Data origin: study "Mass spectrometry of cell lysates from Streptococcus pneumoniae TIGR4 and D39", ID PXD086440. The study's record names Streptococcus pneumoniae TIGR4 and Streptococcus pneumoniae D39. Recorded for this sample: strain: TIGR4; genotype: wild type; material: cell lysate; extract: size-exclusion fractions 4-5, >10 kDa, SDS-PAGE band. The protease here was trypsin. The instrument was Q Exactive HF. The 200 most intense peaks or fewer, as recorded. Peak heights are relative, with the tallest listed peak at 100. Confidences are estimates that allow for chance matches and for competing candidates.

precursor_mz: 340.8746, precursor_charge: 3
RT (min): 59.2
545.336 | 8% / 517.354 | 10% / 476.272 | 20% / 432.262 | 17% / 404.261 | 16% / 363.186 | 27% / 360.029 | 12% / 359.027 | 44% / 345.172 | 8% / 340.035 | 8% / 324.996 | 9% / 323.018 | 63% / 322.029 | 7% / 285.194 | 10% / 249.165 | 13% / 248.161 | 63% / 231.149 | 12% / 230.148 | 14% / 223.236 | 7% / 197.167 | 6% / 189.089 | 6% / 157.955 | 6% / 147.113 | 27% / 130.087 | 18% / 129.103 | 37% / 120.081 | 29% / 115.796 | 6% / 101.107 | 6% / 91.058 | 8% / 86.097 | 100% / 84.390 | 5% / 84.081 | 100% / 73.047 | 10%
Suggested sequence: KVGFLLDTK
Confidence: 99%
Mods: none; Chemical formula: C48H81N11O13; Theoretical neutral mass: 1019.6015 Da; Error: +0.4 ppm; Matched intensity: 66%; From protein: Pyruvate kinase (pyk, A0A0H2ZQE0); Taxon: Streptococcus pneumoniae; Neutral mass: 1019.602 Da; Order taken from the database: K1-G3
Peak annotations: 84.081 is imm(K-NH3) | 86.097 is imm(L/I) | 101.107 is a1 | 120.081 is imm(F) | 129.103 is y1-H2O | 130.087 is y1-NH3 | 147.113 is y1 | 230.148 is y2-H2O | 248.161 is y2 | 249.165 is y2 isotope | 285.194 is b3 | 363.186 is y3 | 432.262 is b4 | 476.272 is y4